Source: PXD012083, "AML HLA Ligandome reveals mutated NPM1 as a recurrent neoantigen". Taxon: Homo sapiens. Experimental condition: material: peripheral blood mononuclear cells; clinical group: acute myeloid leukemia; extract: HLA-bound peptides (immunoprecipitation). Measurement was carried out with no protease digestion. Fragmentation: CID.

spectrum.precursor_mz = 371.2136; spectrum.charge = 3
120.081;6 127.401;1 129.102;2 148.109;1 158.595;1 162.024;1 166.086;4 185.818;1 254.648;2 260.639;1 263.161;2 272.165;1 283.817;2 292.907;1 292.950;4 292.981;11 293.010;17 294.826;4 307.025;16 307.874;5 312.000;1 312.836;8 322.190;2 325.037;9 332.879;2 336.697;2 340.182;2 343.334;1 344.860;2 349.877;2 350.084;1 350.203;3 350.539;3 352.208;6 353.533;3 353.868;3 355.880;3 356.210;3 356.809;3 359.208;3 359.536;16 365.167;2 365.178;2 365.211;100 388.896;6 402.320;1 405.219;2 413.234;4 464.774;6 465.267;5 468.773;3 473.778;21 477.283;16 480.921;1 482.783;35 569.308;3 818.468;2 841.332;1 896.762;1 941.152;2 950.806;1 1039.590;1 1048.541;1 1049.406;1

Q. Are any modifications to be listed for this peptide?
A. No, there is none to report.

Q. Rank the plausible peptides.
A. GTKKQFQKF
How sure: secure

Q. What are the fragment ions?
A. 365.21 precursor-H2O+++ | 473.78 b8++ | 477.28 y7++ | 120.08 immonium F | 352.21 y8+++ | 464.77 b8-H2O++ | 465.27 b8-NH3++ | 166.09 y1 | 413.23 y6++ | 468.77 y7-NH3++ | 569.31 y4 | 263.16 b5-H2O++ | 336.70 b6-H2O++ | 272.17 b5++